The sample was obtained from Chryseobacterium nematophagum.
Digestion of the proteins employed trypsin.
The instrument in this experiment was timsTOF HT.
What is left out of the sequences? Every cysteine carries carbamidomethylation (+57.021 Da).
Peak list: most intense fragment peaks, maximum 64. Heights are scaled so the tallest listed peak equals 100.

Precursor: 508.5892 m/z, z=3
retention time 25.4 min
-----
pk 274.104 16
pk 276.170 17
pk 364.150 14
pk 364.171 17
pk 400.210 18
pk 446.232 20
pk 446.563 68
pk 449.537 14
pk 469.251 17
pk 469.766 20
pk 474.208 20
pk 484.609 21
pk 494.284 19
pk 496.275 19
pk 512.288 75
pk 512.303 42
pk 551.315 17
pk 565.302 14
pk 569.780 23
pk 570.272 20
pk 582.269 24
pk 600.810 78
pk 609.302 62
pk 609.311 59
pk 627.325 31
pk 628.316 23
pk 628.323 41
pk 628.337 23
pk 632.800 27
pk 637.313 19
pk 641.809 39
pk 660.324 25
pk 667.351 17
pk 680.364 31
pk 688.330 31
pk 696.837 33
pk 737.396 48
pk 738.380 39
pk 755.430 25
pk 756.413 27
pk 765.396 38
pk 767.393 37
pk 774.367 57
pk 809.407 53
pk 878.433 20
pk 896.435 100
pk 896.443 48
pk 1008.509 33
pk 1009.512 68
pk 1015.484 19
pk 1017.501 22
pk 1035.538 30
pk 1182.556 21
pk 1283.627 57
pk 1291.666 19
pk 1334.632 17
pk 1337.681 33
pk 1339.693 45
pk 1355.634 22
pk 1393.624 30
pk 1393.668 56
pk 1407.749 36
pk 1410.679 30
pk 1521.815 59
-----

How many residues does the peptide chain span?
13 amino acid residues.

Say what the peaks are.
- y4, 551.315
- y5 +E, 680.364
- y6 +E, 809.407
- y7 +S, 896.435
- y8 +I, 1009.512
- y9++ +E, 569.780
- y11++ +SG, 641.809
- y12 +Q, 1410.679
- b6, 628.337
- y7-H2O, 878.433
- y11-H2O++, 632.800
- y12-NH3, 1393.668
- y12-H2O++, 696.837
- internal-SGE, 274.104

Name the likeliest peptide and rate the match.
IQSGEISEEEFKK
P(correct): 0.99

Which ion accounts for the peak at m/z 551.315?
m/z 551.315 corresponds to y4, i.e. the last 4 residues (EFKK), charge 1+.